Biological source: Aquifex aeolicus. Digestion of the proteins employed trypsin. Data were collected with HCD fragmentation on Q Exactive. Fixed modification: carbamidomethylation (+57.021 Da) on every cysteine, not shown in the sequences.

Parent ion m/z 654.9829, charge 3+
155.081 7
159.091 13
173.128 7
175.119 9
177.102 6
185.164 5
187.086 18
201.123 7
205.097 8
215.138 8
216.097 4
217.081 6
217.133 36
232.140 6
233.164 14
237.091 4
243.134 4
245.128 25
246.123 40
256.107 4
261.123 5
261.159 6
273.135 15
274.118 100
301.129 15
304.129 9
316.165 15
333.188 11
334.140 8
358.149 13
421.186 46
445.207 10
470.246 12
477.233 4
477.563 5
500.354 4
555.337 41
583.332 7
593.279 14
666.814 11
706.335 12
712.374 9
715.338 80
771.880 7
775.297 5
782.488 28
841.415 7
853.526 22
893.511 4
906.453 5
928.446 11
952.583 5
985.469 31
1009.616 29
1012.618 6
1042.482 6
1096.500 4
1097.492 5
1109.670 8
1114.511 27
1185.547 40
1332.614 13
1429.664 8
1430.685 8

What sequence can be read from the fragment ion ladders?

The neutral mass calculated from the precursor m/z 654.9829 and charge 3+ is 1961.927 Da.

The y series is read from the C-terminus and starts from water plus a proton (19.018):
y1 175.119: +156.101 = R
y2 232.140: +57.021 = G
y3 333.188: +101.048 = T
y4 470.246: +137.058 = H
y5 583.332: +113.086 = L/I
y6 712.374: +129.042 = E
y7 841.415: +129.041 = E
y8 928.446: +87.031 = S
y9 985.469: +57.023 = G
y10 1114.511: +129.042 = E
y11 1185.547: +71.036 = A
y12 1332.614: +147.067 = F
y13 1429.664: +97.050 = P
Remaining mass between the last y ion and MH+: 533.27 = an open gap

Stepping through the b ions from the N-terminus, beginning from a proton (1.007):
b2 274.118: +273.111 = a gap (could be C(+57.02) + L/I, or S + W, in either order)
b3 421.186: +147.068 = F

Between the cleavages of b 421.186 and y 1429.664, by the precursor mass: 113.09 = L/I

Reading, N- to C-terminus: {273.111}FLPFAEGSEELHTGR (unresolved stretches are given as masses). Mass does not tell L from I, so L stands for either.

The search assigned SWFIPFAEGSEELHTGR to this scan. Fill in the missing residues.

- SW: calculated 273.111, observed 273.111
Calculated mass 1961.927 Da; observed 1961.927 Da.

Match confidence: 99%
Identified fragments:
y1+	175.119
y2+	232.140
y3+	333.188
y4+	470.246
y5+	583.332
y6+	712.374
y7+	841.415
y8+	928.446
y9+	985.469
y10+	1114.511
y11+	1185.547
y11++	593.279
y12+	1332.614
y12++	666.814
y13+	1429.664
y13++	715.338
y14++	771.880
b2+	274.118
b3+	421.186
y10-H2O+	1096.500
y10-NH3+	1097.492
y13-H2O++	706.335
b2-H2O+	256.107
a2+	246.123
internal EL-CO	215.138
internal SE	217.081
internal PF-CO	217.133
internal FI-CO	233.164
internal EL	243.134
internal PF	245.128
internal FI	261.159
internal PFA	316.165
internal PFAE	445.207
W immonium	159.091
Probably co-isolated: NWGVAPLINIGR/2 at m/z 655.37, with b2+ 301.129, b3+ 358.149, y7+ 782.488, y8+ 853.526, y10+ 1009.616